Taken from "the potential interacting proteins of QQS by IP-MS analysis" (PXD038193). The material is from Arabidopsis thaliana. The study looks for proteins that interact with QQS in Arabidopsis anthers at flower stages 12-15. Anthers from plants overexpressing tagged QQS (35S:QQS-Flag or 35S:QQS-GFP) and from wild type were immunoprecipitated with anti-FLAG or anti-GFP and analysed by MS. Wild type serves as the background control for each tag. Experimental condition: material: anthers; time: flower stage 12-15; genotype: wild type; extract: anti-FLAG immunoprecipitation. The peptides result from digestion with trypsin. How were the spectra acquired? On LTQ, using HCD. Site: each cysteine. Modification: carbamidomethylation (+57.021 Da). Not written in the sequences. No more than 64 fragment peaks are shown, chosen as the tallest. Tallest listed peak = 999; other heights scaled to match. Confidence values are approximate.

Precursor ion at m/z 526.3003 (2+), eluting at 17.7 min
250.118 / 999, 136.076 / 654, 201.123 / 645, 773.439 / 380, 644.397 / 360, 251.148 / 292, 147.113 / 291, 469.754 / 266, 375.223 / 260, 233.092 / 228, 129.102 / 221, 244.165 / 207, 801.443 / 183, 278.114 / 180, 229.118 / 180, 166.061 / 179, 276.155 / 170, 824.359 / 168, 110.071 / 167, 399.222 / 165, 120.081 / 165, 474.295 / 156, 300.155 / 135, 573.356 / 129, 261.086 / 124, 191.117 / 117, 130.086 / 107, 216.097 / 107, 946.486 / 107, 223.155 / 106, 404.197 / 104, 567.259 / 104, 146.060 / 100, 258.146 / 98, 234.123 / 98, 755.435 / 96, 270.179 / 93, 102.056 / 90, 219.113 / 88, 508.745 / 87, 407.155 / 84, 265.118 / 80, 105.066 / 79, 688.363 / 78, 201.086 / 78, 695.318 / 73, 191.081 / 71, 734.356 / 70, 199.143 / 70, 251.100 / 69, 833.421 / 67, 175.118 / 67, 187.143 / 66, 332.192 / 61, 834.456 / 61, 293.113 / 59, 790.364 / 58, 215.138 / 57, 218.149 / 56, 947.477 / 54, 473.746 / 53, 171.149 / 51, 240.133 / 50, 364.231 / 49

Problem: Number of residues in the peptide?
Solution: Residues: 9.

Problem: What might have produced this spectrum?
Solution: IHLDQLNAK
Certainty: high
Close rivals: -

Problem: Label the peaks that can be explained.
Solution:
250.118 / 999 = n/a, 136.076 / 654 = n/a, 201.123 / 645 = y2-NH3, 773.439 / 380 = n/a, 644.397 / 360 = n/a, 251.148 / 292 = b2, 147.113 / 291 = y1, 469.754 / 266 = y8^2+, 375.223 / 260 = n/a, 233.092 / 228 = n/a, 129.102 / 221 = y1-H2O, 244.165 / 207 = n/a, 801.443 / 183 = y7, 278.114 / 180 = n/a, 229.118 / 180 = n/a, 166.061 / 179 = n/a, 276.155 / 170 = n/a, 824.359 / 168 = n/a, 110.071 / 167 = imm H, 399.222 / 165 = n/a, 120.081 / 165 = n/a, 474.295 / 156 = n/a, 300.155 / 135 = n/a, 573.356 / 129 = n/a, 261.086 / 124 = n/a, 191.117 / 117 = n/a, 130.086 / 107 = y1-NH3, 216.097 / 107 = n/a, 946.486 / 107 = n/a, 223.155 / 106 = a2, 404.197 / 104 = n/a, 567.259 / 104 = n/a, 146.060 / 100 = n/a, 258.146 / 98 = n/a, 234.123 / 98 = n/a, 755.435 / 96 = n/a, 270.179 / 93 = n/a, 102.056 / 90 = n/a, 219.113 / 88 = n/a, 508.745 / 87 = n/a, 407.155 / 84 = n/a, 265.118 / 80 = n/a, 105.066 / 79 = n/a, 688.363 / 78 = y6, 201.086 / 78 = n/a, 695.318 / 73 = n/a, 191.081 / 71 = n/a, 734.356 / 70 = n/a, 199.143 / 70 = n/a, 251.100 / 69 = n/a, 833.421 / 67 = n/a, 175.118 / 67 = n/a, 187.143 / 66 = n/a, 332.192 / 61 = y3, 834.456 / 61 = n/a, 293.113 / 59 = n/a, 790.364 / 58 = n/a, 215.138 / 57 = n/a, 218.149 / 56 = y2, 947.477 / 54 = n/a, 473.746 / 53 = n/a, 171.149 / 51 = n/a, 240.133 / 50 = b4^2+, 364.231 / 49 = b3

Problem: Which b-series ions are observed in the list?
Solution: b2, b3 and b4.

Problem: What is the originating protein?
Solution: (thale cress) hypothetical protein (AT9943_LOCUS17204, A0A7G2F590), residues 41 to 49; number of other genes with the same peptide: 2.

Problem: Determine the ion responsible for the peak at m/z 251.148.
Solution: At m/z 251.148: b2, corresponding to the first 2 residues (IH), charge 1+.

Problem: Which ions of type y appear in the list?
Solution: y1, y2, y3, y6, y7 and y8.